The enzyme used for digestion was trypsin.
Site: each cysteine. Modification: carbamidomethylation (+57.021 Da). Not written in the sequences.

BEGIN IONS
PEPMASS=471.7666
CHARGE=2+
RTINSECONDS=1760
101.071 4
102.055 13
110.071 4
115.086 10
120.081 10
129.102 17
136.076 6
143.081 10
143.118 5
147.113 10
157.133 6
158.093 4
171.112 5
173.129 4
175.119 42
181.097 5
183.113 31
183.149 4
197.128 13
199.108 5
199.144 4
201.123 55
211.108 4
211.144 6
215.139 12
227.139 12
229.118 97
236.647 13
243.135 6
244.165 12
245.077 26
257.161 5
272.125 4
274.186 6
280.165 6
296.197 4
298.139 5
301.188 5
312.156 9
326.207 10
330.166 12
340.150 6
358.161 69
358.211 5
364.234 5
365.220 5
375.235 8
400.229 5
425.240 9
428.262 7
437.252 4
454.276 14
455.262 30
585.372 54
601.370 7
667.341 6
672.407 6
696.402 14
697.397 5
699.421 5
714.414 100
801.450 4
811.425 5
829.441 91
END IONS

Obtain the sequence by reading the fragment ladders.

With a charge of 2+, the precursor at m/z 471.7666 amounts to 941.519 Da as a neutral molecule.

y ions: C-terminus first, starting mass water plus a proton (19.018):
y1 175.119: +156.101 = R
y2 274.186: +99.067 = V
y3 375.235: +101.049 = T
y5 585.372: +210.137 = a gap (could be L/I + P, in either order)
y6 714.414: +129.042 = E
y7 829.441: +115.027 = D
Between the last y ion and the whole peptide (MH+): 113.08 = L/I

b ions in order from the N-terminus, measured from a proton (1.007):
b2 229.118: +228.111 = a gap (could be D + L/I, or E + V, or M + P, in either order)
b3 358.161: +129.043 = E

The steps fix LDE<gap 210.137>TVR, where a mass stands for residues that they leave open. Read L as L or I.

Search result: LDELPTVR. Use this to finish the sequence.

- LP: calculated 210.137, observed 210.137
Total: 941.518 Da calculated, 941.519 Da from the precursor.

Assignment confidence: almost certain
Peak assignments:
* 175.119 = y1
* 274.186 = y2
* 375.235 = y3
* 236.647 = y4++
* 585.372 = y5
* 714.414 = y6
* 829.441 = y7
* 229.118 = b2
* 358.161 = b3
* 158.093 = y1-NH3
* 257.161 = y2-NH3
* 358.211 = y3-NH3
* 454.276 = y4-H2O
* 455.262 = y4-NH3
* 696.402 = y6-H2O
* 811.425 = y7-H2O
* 211.108 = b2-H2O
* 340.150 = b3-H2O
* 201.123 = a2
* 330.166 = a3
* 171.112 = int(PT-CO)
* 181.097 = int(PT-H2O)
* 183.149 = int(LP-CO)
* 199.108 = int(PT)
* 211.144 = int(LP)
* 215.139 = int(EL-CO)
* 243.135 = int(EL)
* 245.077 = int(DE)
* 102.055 = imm. E
Likely also present: AAEAPIFPK, charge 2, m/z 472.27; its peaks: b2 143.081, y1 147.113, y2 244.165, b3 272.125, y5 601.370, y6 672.407, y7 801.450